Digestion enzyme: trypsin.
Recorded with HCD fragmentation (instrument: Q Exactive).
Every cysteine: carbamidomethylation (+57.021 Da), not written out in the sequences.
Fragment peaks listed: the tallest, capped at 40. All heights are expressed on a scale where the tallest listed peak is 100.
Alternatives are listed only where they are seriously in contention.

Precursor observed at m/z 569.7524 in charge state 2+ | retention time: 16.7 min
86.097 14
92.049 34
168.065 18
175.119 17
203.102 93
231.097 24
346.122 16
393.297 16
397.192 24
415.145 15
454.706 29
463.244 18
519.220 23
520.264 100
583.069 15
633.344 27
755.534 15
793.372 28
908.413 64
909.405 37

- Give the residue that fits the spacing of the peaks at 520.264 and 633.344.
  The step is 113.080; leucine or isoleucine (L/I) has residue mass 113.084 and matches it.

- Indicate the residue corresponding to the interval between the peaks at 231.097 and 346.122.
  Observed 115.025, residue mass 115.027, matched to aspartate (D).

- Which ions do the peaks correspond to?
  175.119 = y1 +R, 463.244 = y3 +CK, 520.264 = y4 +G, 633.344 = y5 +I, 793.372 = y6 +C, 397.192 = y6²⁺, 908.413 = y7 +D, 454.706 = y7²⁺, 519.220 = y8²⁺ +E, 231.097 = b2 +TE, 346.122 = b3 +D, 203.102 = a2, 86.097 = imm. L/I

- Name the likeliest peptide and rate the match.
  TEDCIGCKR
Confidence: 99%

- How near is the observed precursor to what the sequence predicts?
  The computed m/z is 569.7526; the error is therefore -0.4 ppm.

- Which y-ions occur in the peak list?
  y1, y3, y4, y5, y6, y7 and y8.